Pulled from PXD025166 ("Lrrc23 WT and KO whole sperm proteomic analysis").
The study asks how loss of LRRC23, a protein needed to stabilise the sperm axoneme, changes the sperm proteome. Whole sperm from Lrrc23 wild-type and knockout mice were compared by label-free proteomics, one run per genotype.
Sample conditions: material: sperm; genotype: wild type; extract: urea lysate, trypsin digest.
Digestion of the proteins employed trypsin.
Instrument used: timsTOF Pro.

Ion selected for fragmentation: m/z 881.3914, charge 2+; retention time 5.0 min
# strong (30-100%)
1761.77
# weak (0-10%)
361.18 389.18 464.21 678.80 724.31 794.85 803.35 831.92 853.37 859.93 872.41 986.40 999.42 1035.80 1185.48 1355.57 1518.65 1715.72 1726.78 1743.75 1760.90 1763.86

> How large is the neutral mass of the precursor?
First m/z − 1.00728, then × 2: 1760.768 Da.

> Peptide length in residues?
The peptide is 15 residues long.

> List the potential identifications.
{"(cam)-VSYGIGEEEHDQEGR": "85%"}

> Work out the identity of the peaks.
  361.18 y3
  999.42 y8
  1185.48 y10
  1355.57 y12
  1518.65 y13
  803.35 y14++
  464.21 b4
  724.31 y6-NH3
  389.18 b3-H2O
  1761.77 precursor